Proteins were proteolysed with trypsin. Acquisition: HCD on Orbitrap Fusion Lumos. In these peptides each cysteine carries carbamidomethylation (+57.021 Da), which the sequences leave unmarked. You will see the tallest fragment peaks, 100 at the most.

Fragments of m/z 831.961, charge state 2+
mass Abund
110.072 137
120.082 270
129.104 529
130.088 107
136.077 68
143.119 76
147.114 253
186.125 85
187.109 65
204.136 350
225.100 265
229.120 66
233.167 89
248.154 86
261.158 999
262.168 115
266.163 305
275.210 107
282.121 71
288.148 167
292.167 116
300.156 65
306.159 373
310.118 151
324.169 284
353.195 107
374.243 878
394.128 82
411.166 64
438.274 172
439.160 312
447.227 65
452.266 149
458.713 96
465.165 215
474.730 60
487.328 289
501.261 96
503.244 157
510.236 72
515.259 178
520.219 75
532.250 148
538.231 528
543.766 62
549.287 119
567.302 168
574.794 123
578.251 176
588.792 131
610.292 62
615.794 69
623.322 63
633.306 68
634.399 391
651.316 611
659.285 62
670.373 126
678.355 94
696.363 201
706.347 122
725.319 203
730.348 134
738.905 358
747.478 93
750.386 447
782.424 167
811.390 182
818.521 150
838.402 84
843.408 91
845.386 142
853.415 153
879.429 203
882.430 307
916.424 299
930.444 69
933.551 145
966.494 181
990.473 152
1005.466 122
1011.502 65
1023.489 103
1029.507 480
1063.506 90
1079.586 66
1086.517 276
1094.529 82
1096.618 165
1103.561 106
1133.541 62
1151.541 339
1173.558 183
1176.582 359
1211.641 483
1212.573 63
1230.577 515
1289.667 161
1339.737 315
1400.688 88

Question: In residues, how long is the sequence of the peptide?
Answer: The peptide is 15 residues long.

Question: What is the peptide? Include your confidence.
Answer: VSHKDYDAIFILGGK
ID confidence: good

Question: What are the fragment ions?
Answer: [(261.16, "y3"), (374.24, "y4"), (129.10, "y1-H2O"), (1211.64, "y11"), (1029.51, "b9"), (750.39, "b14-NH3^2"), (634.40, "y6"), (306.16, "b3-H2O"), (1176.58, "b10"), (738.91, "y13^2"), (204.14, "y2"), (1339.74, "y12"), (266.16, "internal HK"), (916.42, "b8"), (487.33, "y5"), (324.17, "b3"), (120.08, "imm(F)"), (225.10, "internal SH"), (147.11, "y1"), (465.17, "internal DYDA"), (515.26, "b9^2"), (782.42, "y14^2"), (1096.62, "y10"), (1289.67, "b11"), (818.52, "y8"), (452.27, "b4"), (933.55, "y9"), (845.39, "b7"), (110.07, "imm(H)"), (588.79, "b10^2"), (670.37, "y12^2"), (549.29, "b5-H2O"), (130.09, "y1-NH3"), (353.20, "internal SHK"), (458.71, "b8^2"), (747.48, "y7"), (186.13, "y2-H2O"), (394.13, "internal DYD"), (136.08, "imm(Y)"), (1079.59, "y10-NH3"), (300.16, "internal DAI"), (1011.50, "b9-H2O"), (447.23, "internal DAIF"), (187.11, "b2")]

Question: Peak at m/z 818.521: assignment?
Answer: m/z 818.521 is assigned as y8, that is, the last 8 residues (AIFILGGK), charge 1+.